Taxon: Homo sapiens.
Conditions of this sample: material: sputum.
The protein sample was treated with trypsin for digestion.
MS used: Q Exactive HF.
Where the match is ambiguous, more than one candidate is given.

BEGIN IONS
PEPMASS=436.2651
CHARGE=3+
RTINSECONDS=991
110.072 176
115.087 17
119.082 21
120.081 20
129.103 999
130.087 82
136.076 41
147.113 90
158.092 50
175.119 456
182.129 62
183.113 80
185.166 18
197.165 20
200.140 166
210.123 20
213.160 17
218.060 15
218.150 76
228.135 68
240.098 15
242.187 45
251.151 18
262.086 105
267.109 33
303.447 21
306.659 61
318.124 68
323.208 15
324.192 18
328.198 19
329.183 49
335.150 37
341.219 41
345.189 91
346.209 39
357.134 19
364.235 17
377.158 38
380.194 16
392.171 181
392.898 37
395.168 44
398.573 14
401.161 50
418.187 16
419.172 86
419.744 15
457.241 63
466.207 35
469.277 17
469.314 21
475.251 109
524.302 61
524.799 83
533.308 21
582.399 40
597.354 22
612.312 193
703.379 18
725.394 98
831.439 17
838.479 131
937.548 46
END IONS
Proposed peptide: LKQVLLHQ[+0.9840]QAK
ID confidence: very strong
Lower-ranked matches: nothing close
PTMs: deamidation on Q8
Explained intensity: 60%
Cleavages seen: 10 of 10
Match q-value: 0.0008
Measured neutral mass: 1305.773 Da
Residues whose order the peaks leave open: none
Peak identities: 110.07 [H immonium] | 129.10 [y_1-H2O] | 130.09 [y_1-NH3] | 147.11 [y_1] | 200.14 [y_2-H2O] | 218.15 [y_2] | 242.19 [b_2] | 306.66 [y_5^2+] | 328.20 [y_3-H2O] | 329.18 [y_3-NH3] | 341.22 [int QVL] | 346.21 [y_3] | 364.24 [int LLH] | 380.19 [int LHQ[+0.9840]] | 395.17 [int HQ[+0.9840]Q] | 398.57 [y_10^3+] | 419.74 [y_7^2+] | 457.24 [y_4-H2O] | 466.21 [int HQ[+0.9840]QA] | 469.28 [y_8^2+] | 469.31 [b_4] | 475.25 [y_4] | 524.80 [y_9-NH3^2+] | 533.31 [y_9^2+] | 582.40 [b_5] | 597.35 [y_10^2+] | 612.31 [y_5] | 725.39 [y_6] | 838.48 [y_7] | 937.55 [y_8]